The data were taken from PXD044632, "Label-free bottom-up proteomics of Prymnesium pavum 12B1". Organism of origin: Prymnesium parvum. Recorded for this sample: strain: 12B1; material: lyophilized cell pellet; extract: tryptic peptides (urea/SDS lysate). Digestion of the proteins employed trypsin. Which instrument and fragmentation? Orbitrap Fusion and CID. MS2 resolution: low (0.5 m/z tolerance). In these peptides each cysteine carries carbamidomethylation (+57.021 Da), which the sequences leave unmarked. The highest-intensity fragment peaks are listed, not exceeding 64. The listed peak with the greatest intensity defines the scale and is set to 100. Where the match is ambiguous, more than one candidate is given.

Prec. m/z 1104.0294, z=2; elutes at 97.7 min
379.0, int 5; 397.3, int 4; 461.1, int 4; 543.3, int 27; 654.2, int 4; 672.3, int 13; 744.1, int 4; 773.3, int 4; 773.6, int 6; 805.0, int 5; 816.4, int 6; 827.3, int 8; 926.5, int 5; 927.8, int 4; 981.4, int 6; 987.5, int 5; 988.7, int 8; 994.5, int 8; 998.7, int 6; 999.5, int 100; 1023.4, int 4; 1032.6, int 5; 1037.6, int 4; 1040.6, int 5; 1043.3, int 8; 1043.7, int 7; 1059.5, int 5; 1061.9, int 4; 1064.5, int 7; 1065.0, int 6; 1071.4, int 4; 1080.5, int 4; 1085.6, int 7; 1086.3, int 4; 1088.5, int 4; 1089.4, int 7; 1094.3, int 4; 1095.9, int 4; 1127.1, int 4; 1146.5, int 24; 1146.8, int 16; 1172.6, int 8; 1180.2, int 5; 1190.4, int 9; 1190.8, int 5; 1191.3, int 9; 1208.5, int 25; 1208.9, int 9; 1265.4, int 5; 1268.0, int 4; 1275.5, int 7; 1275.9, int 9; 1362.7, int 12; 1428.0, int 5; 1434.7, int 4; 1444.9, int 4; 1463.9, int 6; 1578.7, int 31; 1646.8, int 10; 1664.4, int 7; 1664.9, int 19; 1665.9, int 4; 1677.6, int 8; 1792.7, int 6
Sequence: LSLTDVDTSEFPETEPGLEK - 0.99
Modified residues: none
Chemical formula: C96H151N21O38
Monoisotopic mass: 2206.0529 Da
Precursor error: -3.9 ppm
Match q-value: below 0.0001
Taxon: Prymnesium parvum
Measured neutral mass: 2206.044 Da
Peak assignments:
b4-H2O: 397.3
y5: 543.3
y6-H2O: 654.2
y6: 672.3
y7: 773.6
b8-H2O: 827.3
y9-H2O: 981.4
y9: 999.5
b10-H2O: 1043.3
y10: 1146.5
b11-H2O: 1190.4
b11: 1208.5
y11: 1275.5
y12: 1362.7
b13: 1434.7
y14: 1578.7
b15-H2O: 1646.8
b15: 1664.9
b15 isotope: 1665.9
y15: 1677.6
y16: 1792.7